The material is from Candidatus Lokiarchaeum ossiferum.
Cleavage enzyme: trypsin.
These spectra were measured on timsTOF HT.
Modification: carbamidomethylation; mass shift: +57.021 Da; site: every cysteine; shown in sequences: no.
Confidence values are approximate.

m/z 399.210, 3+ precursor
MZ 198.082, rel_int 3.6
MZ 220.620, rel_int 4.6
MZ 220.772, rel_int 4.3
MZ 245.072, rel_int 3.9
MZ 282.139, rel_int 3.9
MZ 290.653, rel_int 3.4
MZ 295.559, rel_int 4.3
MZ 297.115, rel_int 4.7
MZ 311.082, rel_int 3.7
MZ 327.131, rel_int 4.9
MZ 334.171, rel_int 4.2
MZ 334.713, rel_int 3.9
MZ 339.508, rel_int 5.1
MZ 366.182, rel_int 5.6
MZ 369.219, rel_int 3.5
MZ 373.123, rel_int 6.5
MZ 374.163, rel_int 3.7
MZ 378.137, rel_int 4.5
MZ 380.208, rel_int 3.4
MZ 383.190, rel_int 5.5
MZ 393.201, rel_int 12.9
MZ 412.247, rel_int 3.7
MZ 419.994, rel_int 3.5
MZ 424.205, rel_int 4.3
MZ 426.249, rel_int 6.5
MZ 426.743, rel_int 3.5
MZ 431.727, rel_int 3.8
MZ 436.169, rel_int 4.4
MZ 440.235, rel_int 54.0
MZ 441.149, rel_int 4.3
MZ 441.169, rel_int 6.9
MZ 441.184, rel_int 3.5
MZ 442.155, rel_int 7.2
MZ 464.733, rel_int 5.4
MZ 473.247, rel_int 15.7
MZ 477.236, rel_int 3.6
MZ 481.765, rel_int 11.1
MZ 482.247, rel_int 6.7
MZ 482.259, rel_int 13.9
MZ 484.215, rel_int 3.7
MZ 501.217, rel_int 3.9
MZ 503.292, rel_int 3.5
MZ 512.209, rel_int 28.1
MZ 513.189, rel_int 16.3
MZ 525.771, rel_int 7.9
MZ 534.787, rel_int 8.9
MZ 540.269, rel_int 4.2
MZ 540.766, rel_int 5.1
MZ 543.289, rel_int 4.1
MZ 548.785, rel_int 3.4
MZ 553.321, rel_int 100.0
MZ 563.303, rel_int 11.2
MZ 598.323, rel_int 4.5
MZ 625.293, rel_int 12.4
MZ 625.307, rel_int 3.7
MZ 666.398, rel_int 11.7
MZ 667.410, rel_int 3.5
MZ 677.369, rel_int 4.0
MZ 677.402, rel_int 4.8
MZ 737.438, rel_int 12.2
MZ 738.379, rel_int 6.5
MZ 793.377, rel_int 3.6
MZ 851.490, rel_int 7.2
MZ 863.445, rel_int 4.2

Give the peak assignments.
220.620 -> y3^2+, 327.131 -> b3-18, 369.219 -> y6^2+, 393.201 -> precursor-18^3+, 426.249 -> y7^2+, 440.235 -> y3, 441.169 -> b4-18, 442.155 -> b4-17, 481.765 -> y8-18^2+, 482.259 -> y8-17^2+, 512.209 -> b5-18, 513.189 -> b5-17, 525.771 -> y9-17^2+, 553.321 -> y4, 625.293 -> b6-18, 666.398 -> y5, 737.438 -> y6, 738.379 -> b7-18, 851.490 -> y7

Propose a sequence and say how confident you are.
QSENAIIHQR, probability 99%